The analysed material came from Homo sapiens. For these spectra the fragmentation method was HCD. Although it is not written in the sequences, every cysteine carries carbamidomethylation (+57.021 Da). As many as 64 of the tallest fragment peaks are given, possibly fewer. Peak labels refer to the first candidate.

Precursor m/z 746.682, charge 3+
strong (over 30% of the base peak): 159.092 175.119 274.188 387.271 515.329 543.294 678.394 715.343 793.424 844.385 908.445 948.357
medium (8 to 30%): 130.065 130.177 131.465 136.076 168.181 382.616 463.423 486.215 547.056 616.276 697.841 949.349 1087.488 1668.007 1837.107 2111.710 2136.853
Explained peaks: [(175.119, "y1 +R"), (274.188, "y2 +V"), (387.271, "y3 +L"), (515.329, "y4 +Q"), (678.394, "y5 +Y"), (793.424, "y6 +D"), (908.445, "y7 +D"), (616.276, "b5"), (715.343, "b6 +V"), (844.385, "b7 +E"), (1087.488, "b9 +WG"), (486.215, "WGNQ internal"), (136.076, "Imm-Y"), (159.092, "Imm-W")]
Peptide matches:
1) YESHVVEWGNQDDYQLVR with an M+1 precursor (90%)
Modified residues: none
Matched intensity: 69%
Bonds covered: 11 of 17